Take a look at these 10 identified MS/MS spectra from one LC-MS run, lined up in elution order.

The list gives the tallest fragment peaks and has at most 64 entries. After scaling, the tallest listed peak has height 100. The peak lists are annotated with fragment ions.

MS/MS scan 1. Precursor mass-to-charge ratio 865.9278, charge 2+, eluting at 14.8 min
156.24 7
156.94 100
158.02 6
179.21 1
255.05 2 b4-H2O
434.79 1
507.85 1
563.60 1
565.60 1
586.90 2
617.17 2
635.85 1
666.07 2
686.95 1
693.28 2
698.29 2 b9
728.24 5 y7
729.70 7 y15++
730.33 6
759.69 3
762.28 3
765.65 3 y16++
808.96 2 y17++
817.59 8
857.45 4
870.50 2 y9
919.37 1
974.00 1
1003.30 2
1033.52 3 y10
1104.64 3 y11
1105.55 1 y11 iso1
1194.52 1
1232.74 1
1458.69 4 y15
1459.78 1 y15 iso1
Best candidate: GGSAPEGAAYAAPRGSSPK
How sure: very likely, 90%
Mass error: +1.6 ppm; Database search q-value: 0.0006

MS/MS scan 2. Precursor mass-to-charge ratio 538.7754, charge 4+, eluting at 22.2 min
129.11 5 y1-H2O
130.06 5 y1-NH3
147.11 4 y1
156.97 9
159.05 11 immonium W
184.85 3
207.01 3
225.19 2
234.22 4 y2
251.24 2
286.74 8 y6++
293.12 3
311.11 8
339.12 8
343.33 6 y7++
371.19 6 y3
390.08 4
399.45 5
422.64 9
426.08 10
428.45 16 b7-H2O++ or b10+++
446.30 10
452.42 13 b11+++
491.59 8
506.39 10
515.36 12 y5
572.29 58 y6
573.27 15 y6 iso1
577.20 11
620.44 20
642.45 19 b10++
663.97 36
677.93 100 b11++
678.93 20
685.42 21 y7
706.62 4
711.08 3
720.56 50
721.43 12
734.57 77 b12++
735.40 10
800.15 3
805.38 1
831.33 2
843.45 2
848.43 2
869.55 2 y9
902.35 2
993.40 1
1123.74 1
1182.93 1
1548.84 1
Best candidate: DYPRRANHWSAIIGGSHSK
How sure: very likely, 90%
Mass error: +0.1 ppm; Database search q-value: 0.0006

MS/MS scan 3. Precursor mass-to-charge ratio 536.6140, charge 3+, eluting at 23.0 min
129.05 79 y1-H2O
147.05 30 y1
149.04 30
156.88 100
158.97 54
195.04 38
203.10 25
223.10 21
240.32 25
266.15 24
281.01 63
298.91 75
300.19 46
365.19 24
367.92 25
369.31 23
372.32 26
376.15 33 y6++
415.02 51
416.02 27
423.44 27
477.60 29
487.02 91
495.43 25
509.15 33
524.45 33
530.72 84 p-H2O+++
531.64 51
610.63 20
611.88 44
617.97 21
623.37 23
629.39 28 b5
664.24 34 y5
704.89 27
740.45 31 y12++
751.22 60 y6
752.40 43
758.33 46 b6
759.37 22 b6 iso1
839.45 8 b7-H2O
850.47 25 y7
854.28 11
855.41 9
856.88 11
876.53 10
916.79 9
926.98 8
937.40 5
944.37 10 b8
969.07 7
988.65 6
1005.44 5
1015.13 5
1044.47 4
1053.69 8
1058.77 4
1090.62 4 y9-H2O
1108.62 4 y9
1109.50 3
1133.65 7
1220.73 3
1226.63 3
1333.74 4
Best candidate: KELEEEVSNFQKK
How sure: near certain, 99%
Mass error: -0.1 ppm; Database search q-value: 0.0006

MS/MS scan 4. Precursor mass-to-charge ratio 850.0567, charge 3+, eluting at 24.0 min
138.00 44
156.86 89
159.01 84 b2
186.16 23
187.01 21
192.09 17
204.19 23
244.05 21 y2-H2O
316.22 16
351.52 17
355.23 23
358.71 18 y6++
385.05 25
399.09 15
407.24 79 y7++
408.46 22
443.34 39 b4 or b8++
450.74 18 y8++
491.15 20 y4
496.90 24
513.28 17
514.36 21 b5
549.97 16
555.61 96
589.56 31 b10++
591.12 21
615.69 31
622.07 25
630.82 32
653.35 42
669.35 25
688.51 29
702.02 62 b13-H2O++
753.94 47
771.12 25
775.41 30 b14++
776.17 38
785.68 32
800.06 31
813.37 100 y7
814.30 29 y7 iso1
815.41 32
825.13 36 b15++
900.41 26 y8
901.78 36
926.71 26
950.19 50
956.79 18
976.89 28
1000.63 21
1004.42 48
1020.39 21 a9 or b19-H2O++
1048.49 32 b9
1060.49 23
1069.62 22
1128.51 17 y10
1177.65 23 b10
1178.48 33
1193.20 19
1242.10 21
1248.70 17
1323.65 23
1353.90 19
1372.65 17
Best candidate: TGQRAQENYEGGEEVSPPQTKDQ
How sure: near certain, 99%
Mass error: +0.4 ppm; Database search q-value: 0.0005

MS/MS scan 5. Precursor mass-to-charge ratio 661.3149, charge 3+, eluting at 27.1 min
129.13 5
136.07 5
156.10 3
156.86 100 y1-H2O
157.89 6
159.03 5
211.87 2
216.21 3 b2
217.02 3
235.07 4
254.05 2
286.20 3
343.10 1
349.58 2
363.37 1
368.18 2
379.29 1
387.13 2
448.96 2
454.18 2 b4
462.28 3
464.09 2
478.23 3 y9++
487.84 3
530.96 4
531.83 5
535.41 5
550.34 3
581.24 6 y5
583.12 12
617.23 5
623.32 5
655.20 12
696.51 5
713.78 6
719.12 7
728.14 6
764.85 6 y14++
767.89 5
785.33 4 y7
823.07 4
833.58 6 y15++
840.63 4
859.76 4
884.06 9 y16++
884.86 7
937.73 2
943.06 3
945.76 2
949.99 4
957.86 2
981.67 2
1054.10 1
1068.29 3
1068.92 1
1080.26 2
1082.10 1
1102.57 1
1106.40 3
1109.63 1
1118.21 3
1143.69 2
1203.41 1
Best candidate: SQTHTQRGMGLGFTSSMR
How sure: near certain, 99%
Mass error: -1.5 ppm; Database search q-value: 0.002

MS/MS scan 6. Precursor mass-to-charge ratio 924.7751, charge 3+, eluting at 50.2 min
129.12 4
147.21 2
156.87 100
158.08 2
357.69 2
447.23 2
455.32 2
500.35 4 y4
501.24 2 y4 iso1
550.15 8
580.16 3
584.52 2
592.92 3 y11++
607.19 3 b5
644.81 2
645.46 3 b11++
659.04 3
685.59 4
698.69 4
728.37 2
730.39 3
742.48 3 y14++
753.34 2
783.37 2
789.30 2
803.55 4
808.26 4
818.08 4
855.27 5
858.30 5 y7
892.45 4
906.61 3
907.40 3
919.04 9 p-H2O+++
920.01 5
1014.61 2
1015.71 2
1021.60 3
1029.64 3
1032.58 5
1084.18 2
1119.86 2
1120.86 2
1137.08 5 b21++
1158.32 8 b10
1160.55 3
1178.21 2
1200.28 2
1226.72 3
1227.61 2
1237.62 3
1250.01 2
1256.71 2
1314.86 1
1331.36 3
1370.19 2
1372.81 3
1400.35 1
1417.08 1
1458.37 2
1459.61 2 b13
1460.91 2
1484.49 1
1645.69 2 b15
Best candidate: RTGYESGDYEMLGEGLGVKETPQQK
How sure: near certain, 99%
Mass error: -1.4 ppm; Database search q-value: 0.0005

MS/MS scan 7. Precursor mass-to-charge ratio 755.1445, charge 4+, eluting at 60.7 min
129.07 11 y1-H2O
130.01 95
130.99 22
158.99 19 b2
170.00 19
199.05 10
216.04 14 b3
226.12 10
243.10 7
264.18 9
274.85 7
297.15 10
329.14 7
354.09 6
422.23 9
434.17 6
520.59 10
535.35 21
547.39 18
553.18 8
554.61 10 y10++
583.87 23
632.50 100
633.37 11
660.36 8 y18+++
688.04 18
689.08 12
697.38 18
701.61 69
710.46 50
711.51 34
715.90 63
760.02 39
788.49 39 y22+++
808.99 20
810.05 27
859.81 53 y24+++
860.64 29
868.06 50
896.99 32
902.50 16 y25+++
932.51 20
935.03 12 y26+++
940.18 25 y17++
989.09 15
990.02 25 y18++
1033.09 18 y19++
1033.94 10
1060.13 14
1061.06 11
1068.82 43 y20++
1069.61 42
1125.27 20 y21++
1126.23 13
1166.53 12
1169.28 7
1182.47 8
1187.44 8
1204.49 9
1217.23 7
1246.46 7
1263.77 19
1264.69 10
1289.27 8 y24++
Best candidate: SAGPQSQLLASVIAEKSRSPSTESQLMSK
How sure: very likely, 90%
Mass error: -0.3 ppm; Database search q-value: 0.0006

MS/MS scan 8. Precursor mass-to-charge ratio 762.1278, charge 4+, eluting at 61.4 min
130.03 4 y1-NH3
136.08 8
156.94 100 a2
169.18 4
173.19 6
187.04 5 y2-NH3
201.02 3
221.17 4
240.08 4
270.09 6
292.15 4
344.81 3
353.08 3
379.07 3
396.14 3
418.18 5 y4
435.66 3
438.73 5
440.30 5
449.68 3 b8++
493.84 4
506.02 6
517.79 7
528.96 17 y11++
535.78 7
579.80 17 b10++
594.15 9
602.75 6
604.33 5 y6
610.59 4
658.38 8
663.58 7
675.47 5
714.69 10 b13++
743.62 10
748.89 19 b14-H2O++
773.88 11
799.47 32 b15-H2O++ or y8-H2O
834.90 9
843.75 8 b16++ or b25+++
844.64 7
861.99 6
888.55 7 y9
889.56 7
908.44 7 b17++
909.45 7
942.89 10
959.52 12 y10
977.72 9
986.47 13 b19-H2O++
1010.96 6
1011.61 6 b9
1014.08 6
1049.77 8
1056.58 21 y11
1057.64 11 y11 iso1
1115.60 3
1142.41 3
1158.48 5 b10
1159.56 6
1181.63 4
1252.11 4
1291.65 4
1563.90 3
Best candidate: SPRDASFHIFPATSTAESSPAANVSVVDGK
How sure: near certain, 99%
Mass error: -0.6 ppm; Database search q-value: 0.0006

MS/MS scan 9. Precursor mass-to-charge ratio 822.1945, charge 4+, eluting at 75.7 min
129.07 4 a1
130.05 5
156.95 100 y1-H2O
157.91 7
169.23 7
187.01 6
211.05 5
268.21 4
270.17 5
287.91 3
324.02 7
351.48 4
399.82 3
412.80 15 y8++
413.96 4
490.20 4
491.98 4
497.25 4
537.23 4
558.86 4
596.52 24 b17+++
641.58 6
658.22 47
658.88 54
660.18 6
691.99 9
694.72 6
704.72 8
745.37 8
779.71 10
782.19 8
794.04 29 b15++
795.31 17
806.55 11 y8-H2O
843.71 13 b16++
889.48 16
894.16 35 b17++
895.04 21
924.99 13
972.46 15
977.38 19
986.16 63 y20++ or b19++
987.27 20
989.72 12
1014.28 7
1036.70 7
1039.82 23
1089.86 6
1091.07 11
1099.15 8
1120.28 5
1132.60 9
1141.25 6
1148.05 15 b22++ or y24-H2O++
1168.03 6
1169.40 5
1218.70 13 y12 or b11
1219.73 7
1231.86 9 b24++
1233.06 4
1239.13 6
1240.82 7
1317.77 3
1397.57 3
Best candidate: RSIISRLFGTSPAAEVTPSPPEPAPALEAPAR
How sure: very likely, 90%
Mass error: -0.9 ppm; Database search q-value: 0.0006

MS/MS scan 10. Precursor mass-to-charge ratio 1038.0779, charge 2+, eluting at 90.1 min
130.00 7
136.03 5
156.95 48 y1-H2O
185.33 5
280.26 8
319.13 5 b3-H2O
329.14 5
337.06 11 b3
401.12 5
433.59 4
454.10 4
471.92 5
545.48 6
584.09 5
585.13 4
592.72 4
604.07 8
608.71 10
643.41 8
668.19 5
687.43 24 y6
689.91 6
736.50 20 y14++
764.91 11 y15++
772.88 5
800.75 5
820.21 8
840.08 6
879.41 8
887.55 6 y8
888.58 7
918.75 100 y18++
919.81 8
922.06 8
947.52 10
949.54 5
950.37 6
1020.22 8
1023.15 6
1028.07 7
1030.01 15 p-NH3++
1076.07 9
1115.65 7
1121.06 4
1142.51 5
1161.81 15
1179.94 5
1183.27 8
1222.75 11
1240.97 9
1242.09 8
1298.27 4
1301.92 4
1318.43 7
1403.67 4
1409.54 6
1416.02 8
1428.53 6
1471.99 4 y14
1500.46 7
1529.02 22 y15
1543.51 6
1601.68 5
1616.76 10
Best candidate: [-17.0265]-QQPPLGPSSSLLSLPSLKSR
How sure: very likely, 90%
Mass error: -0.5 ppm; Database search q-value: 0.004

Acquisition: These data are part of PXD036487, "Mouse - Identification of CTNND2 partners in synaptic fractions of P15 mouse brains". Origin (species): Mus musculus. Experimental condition: strain: Swiss; material: brain synaptic membrane fraction; time: postnatal day 15. Enzyme used for proteolysis: trypsin. The measurements used Orbitrap Fusion as the mass spectrometer and HCD for fragmentation. Fragment m/z values are accurate only to about 0.5.